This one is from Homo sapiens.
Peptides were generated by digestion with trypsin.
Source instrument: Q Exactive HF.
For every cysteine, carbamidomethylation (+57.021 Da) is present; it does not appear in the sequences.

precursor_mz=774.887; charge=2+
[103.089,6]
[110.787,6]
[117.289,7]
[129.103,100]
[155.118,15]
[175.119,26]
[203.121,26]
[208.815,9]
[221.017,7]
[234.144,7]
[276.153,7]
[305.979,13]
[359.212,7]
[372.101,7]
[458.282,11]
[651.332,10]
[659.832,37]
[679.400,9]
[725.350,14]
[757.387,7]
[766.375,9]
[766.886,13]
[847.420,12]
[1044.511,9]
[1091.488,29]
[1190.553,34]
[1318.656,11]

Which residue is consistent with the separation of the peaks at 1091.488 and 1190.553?
The residue mass of valine (V) is 99.068, which matches the gap of 99.065.

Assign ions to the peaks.
y1-H2O = 129.10; y12(2+) = 659.83; y11 = 1190.55; y10 = 1091.49; a2 = 203.12; y13(2+) = 725.35; y8 = 847.42; y12 = 1318.66; b4 = 458.28; b9 = 1044.51; prec-NH3(2+) = 766.38; b3 = 359.21; y2 = 234.14

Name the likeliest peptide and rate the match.
VMKVEDREGPSSSK
Estimated confidence: 0.99

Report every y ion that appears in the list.
y2, y8, y10, y11, y12 and y13.

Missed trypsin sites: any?
Missed cleavage count: 2; located after K3 and R7.

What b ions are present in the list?
b3, b4 and b9.